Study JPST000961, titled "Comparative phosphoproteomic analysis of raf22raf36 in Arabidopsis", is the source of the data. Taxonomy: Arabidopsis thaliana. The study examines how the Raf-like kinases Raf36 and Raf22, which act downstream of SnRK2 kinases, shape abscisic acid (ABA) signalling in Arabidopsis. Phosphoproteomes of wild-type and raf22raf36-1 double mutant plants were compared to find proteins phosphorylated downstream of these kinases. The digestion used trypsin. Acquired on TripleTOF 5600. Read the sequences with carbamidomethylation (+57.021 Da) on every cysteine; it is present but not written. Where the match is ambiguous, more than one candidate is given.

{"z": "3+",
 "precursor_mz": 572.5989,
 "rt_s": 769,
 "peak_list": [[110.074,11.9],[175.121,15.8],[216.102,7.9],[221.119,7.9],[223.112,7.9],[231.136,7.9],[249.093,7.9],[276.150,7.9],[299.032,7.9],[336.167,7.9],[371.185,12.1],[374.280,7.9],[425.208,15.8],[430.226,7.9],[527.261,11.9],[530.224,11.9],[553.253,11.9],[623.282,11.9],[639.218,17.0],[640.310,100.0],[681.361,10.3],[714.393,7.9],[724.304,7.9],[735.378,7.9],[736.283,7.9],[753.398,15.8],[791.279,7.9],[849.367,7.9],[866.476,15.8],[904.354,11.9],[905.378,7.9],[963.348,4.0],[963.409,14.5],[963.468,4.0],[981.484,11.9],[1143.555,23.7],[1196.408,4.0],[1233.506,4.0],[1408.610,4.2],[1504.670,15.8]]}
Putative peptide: NPPEHCDLISQSYR
Posterior probability: 99%
Chemical formula: C72H110N22O25S; Monoisotopic mass: 1714.7733 Da; Precursor mass error: +0.9 ppm; Precursor neutral mass: 1714.775 Da
Explained peaks: 110.07 -> H immonium, 175.12 -> y1, 216.10 -> internal SQ, 425.21 -> y3, 530.22 -> b9-NH3++, 553.25 -> y4, 623.28 -> y5-NH3, 639.22 -> internal PEHCD, 640.31 -> y5, 735.38 -> y6-H2O, 736.28 -> internal PPEHCD, 753.40 -> y6, 866.48 -> y7, 963.41 -> b8, 963.47 -> y8-H2O, 981.48 -> y8, 1504.67 -> y12